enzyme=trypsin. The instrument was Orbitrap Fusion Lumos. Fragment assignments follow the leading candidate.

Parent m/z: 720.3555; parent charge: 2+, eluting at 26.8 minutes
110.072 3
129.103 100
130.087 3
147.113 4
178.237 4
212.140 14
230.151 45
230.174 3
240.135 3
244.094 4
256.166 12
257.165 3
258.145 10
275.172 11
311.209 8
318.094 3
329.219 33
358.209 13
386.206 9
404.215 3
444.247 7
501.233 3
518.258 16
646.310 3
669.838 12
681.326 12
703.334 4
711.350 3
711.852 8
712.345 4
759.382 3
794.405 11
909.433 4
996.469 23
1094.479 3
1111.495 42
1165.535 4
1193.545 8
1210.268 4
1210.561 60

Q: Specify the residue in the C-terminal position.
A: The residue is lysine (K).

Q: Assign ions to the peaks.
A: y1 = 147.113, y2 = 275.172, y3 = 404.215, y4 = 518.258, y5 = 681.326, y6 = 794.405, y7 = 909.433, y8 = 996.469, y9 = 1111.495, y10 = 1210.561, y11 2+ = 669.838, b2 = 230.151, b3 = 329.219, b4 = 444.247, b6 = 646.310, b7 = 759.382, b10 = 1165.535, y1-H2O = 129.103, y1-NH3 = 130.087, y2-NH3 = 258.145, y3-H2O = 386.206, y4-NH3 = 501.233, y9-NH3 = 1094.479, y10-NH3 = 1193.545, b2-H2O = 212.140, b3-H2O = 311.209, p-H2O 2+ = 711.350, p-NH3 2+ = 711.852, internal NE = 244.094, internal DSD = 318.094

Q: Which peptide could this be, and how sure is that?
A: TKVDSDLYNEQK
Confidence in the match: confident

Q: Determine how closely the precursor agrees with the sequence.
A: The calculated m/z is 720.3543, so the error is +1.7 ppm.

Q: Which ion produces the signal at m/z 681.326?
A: That's y5 at m/z 681.326, in other words the last 5 residues (YNEQK), charge 1+.